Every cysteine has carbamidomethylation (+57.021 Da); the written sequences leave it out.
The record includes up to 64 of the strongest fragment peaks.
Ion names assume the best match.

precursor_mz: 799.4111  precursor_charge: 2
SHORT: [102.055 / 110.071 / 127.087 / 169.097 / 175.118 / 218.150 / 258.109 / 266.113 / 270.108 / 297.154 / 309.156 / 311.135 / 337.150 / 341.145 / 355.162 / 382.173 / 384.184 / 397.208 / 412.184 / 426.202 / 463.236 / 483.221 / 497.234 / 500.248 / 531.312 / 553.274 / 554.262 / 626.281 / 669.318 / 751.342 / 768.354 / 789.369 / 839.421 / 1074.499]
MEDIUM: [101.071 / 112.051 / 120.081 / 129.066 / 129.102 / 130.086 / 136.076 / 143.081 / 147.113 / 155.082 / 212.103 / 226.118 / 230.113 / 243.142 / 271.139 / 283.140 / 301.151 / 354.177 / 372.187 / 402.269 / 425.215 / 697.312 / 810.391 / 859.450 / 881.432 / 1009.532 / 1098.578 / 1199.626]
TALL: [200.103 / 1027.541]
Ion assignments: y1+ +K 147.113, y2+ +A 218.150, y4+ +AL 402.269, y5+ +E 531.312, y9+ 859.450, y11+ +PA 1027.541, y12+ +A 1098.578, y13+ +T 1199.626, b2+ +GA 129.066, b3+ +A 200.103, b4+ +A 271.139, b6+ +QT 500.248, y1-H2O+ 129.102, y1-NH3+ 130.086, y11-H2O+ 1009.532, b5-NH3+ 382.173, b6-NH3+ 483.221, b7-H2O+ 553.274, b7-NH3+ 554.262, a2+ 101.071, internal AA 143.081, internal AP 169.097, internal QT-H2O 212.103, internal PAG 226.118, internal QT 230.113, internal AGE 258.109, internal AQT-H2O 283.140, internal APAG 297.154, internal AQT 301.151, internal PAGE 355.162, internal AAQT 372.187, internal PAGEA 426.202, internal PAGEAA 497.234, imm E 102.055
ID: GAAAQTAPAGEAAEALAK (0.99)
Modifications: none; Monoisotopic mass: 1596.8107 Da; Intensity explained: 68%; Cleavages seen: 11 of 17; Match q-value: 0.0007; Source protein: PB1 domain-containing protein (D9Q98_002253, A0A9D4Z032); Protein's organism: Chlorella vulgaris

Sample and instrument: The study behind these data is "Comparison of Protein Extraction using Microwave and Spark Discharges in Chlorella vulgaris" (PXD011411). Taxonomy: Chlorella vulgaris. Pellets bead-homogenised in TRIS/NaCl/TCEP buffer with CHAPS rinse; acetone precipitation, TCEP reduction, iodoacetamide alkylation, trypsin digestion, C18 stage-tip desalting; nano-LC reversed-phase C18 245 min gradient on Q Exactive, DDA Top10 HCD, label-free. Sample conditions: material: whole cells; treatment: spark discharge; extract: pellet; time: directly processed. Peptides were generated by digestion with trypsin. Spectra were recorded on Q Exactive using HCD fragmentation.